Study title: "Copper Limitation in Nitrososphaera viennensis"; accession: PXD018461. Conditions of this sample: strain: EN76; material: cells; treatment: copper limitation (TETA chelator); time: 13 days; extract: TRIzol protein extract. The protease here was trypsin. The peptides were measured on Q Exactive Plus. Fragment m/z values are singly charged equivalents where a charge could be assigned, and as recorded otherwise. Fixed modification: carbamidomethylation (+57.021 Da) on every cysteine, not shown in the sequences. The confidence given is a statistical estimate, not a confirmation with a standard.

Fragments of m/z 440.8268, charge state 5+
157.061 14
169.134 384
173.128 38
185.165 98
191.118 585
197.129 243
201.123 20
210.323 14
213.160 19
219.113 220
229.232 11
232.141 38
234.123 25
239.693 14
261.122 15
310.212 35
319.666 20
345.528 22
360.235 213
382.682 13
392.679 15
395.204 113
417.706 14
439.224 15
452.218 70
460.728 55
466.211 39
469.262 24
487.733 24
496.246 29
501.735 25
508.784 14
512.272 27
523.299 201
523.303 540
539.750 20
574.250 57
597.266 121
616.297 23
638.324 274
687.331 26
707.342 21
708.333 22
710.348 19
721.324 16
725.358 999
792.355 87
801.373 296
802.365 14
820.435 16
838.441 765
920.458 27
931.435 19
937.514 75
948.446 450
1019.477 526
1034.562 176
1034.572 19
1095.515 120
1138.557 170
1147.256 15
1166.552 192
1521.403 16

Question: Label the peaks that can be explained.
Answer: y3 360.235, y4 523.299, y5 638.324, y5(2+) 319.666, y6 725.358, y7 838.441, y8 937.514, y8(2+) 469.262, y9 1034.562, y9(3+) 345.528, b2 219.113, b7 792.355, b9 1019.477, b10 1166.552, y6-H2O 707.342, y6-NH3 708.333, y7-H2O 820.435, y9-H2O(2+) 508.784, b9-NH3(2+) 501.735, a2 191.118, a10 1138.557, internal-PV-CO 169.134, internal-LS-CO 173.128, internal-VL-CO 185.165, internal-PV 197.129, internal-LS 201.123, internal-VL 213.160, internal-PVL 310.212, internal-PVLSD 512.272

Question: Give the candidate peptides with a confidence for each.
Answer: AFANNHHLNFPVLSDYGRK
Match confidence: confident
Close rivals: -

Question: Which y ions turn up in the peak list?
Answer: y3, y4, y5, y6, y7, y8 and y9.

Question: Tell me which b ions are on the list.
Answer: b2, b7, b9 and b10.

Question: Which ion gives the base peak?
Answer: The peak at m/z 725.358 is y6: the last 6 residues (SDYGRK), charge 1+.